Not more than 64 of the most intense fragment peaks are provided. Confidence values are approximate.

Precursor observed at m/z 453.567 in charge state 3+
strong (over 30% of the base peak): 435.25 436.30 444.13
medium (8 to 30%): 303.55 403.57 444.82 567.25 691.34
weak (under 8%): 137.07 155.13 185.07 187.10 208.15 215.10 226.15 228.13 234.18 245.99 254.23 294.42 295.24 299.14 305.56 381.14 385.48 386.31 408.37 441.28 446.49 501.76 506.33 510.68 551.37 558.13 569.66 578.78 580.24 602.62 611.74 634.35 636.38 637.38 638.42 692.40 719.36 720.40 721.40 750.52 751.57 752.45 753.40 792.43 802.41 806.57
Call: SDK[Label:13C(6)15N(2)]EGLDDK[Label:13C(6)15N(2)]EAK[Label:13C(6)15N(2)] 99%
Chemical formula: C36[13C]18H91N9[15N]6O24 | Calculated monoisotopic mass: 1357.6787 Da | Bonds covered: 8 of 11 | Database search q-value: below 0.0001 | Source protein: Foldase protein PrsA (prsA, A6QI23) | Residues: 156-167 | Organism: Staphylococcus aureus | Precursor neutral mass: 1357.679 Da | Order not shown by the fragments: G5-L6, D8-E10
Explained peaks: y1-18 at 137.07 | y1 at 155.13 | y2 at 226.15 | y5^2+ at 303.55 | y8^2+ at 446.49 | y9^2+ at 510.68 | b10^2+ at 567.25 | y10^2+ at 578.78 | y11^2+ at 636.38 | y6 at 721.40 | b7 at 753.40

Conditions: The specimen is from Staphylococcus aureus subsp. aureus str. Newman. Glass-bead lysis, TCEP reduction, iodoacetamide alkylation, tryptic in-solution digest, C18 ZipTip desalting; nanoLC (20 cm C18, 180 min acetonitrile gradient) on Orbitrap Elite/Velos Pro, full scan at 60,000 resolution, top-20 CID MS/MS in ion trap. Experimental condition: strain: Newman; material: cells; medium: chemically defined medium without methionine; treatment: methionine addition after methionine deprivation; dose: 10 mM methionine. The peptides come from proteins digested with trypsin. Fragment m/z values are accurate only to about 0.5.